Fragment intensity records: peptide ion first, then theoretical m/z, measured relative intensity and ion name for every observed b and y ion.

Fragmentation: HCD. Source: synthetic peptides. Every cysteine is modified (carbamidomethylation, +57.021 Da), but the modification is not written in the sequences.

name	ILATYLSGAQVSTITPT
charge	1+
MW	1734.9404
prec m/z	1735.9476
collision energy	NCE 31
|Product m/z|Rel. Int.|annotation|
|---|---|---|
|562.324|100|b_5|
|1018.557|58|b_10|
|890.498|54|b_9|
|1117.625|43|b_11|
|675.408|37|b_6|
|762.440|28|b_7|
|846.457|21|y_8|
|227.175|18|b_2|

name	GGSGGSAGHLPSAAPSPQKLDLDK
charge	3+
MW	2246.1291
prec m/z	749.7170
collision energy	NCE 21
|Product m/z|Rel. Int.|annotation|
|---|---|---|
|570.817|100|y_10²⁺|
|733.896|51|y_14²⁺|
|887.478|48|y_17²⁺|
|554.263|45|b_14²⁺|
|1140.626|43|y_10|
|1107.518|37|b_14|
|936.964|33|b_21²⁺|
|1051.019|27|b_23²⁺|
|375.224|26|y_3|
|478.774|25|y_8²⁺|
|922.997|24|y_18²⁺|
|781.359|24|b_10|
|858.968|24|y_16²⁺|
|790.438|21|y_15²⁺|
|606.335|20|y_11²⁺|
|956.541|19|y_8|
|147.113|16|y_1|
|995.024|15|y_20²⁺|
|518.744|15|b_13²⁺|
|966.513|14|y_19²⁺|
|646.305|14|b_16²⁺|
|474.194|10|b_7|
|1036.481|10|b_13|
|993.506|10|b_22²⁺|
|262.140|9|y_2|
|668.275|9|b_9|
|1291.603|6|b_16|
|316.125|6|b_5|
|403.157|5|b_6|
|602.789|5|b_15²⁺|
|1043.573|5|y_9|
|879.450|4|b_20²⁺|
|758.861|4|b_18²⁺|
|202.082|4|b_3|
|531.216|3|b_8|

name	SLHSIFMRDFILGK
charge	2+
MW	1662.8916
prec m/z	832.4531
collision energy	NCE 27
|Product m/z|Rel. Int.|annotation|
|---|---|---|
|732.395|100|y_12²⁺|
|617.805|52|b_10²⁺|
|1326.724|51|y_11|
|1347.688|48|b_11|
|204.134|47|y_2|
|674.348|47|b_11²⁺|
|1460.772|41|b_12|
|317.218|40|y_3|
|338.182|38|b_3|
|1126.608|36|y_9|
|730.890|31|b_12²⁺|
|147.113|26|y_1|
|577.371|21|y_5|
|1087.535|20|b_9|
|425.214|18|b_4|
|759.400|16|b_13²⁺|
|979.539|16|y_8|
|544.271|15|b_9²⁺|
|685.367|14|b_6|

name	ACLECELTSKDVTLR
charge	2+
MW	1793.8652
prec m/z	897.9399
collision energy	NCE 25
|Product m/z|Rel. Int.|annotation|
|---|---|---|
|919.521|100|y_8|
|782.406|92|y_13²⁺|
|1321.678|68|y_11|
|661.343|63|y_11²⁺|
|488.319|62|y_4|
|232.075|62|b_2|
|818.473|58|y_7|
|1032.605|54|y_9|
|603.346|45|y_5|
|1450.721|43|y_12|
|1307.561|40|b_11|
|862.421|40|y_14²⁺|
|1161.647|39|y_10|
|725.864|36|y_12²⁺|
|474.202|33|b_4|
|345.159|29|b_3|
|175.119|28|y_1|
|389.251|26|y_3|
|763.275|26|b_6|
|876.359|26|b_7|
|731.441|26|y_6|
|1406.629|18|b_12|
|1563.805|18|y_13|
|1620.761|14|b_14|
|634.232|12|b_5|
|977.407|12|b_8|
|288.203|8|y_2|

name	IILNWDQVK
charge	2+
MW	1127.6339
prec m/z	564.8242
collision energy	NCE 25
|Product m/z|Rel. Int.|annotation|
|---|---|---|
|902.473|100|y_7|
|227.175|53|b_2|
|789.389|31|y_6|
|675.346|13|y_5|
|451.740|11|y_7²⁺|
|1015.557|8|y_8|
|489.267|6|y_4|
|340.259|6|b_3|
|508.282|4|y_8²⁺|
|147.113|4|y_1|
|374.240|3|y_3|
|454.302|2|b_4|
|246.181|2|y_2|
|640.382|1|b_5|
|982.536|1|b_8|
|755.409|1|b_6|
|883.467|1|b_7|
|395.198|1|y_6²⁺|
|338.177|1|y_5²⁺|